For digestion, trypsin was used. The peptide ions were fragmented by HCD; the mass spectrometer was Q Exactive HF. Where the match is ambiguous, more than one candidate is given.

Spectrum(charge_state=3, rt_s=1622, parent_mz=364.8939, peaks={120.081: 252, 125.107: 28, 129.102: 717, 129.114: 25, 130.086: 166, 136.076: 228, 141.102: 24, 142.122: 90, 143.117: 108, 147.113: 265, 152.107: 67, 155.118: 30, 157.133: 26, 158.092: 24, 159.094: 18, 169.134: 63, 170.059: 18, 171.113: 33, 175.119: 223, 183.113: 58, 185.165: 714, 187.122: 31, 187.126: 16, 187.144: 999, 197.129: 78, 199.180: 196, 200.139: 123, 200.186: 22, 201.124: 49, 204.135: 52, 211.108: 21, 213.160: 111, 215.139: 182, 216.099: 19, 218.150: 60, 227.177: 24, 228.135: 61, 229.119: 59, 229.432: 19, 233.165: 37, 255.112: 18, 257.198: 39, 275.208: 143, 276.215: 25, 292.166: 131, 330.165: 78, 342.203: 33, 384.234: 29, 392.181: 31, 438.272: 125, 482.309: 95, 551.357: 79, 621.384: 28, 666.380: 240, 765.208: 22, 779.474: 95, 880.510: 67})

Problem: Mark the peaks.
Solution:
  147.113 y1
  275.208 y2
  438.272 y3
  551.357 y4
  666.380 y5
  779.474 y6
  880.510 y7
  213.160 b2
  129.102 y1-H2O
  130.086 y1-NH3
  257.198 y2-H2O
  185.165 a2
  330.165 internal TLD
  342.203 internal LDL
  392.181 internal DLY
  136.076 imm Y

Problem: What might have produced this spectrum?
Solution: VLTLDLYKK
Estimated confidence: confident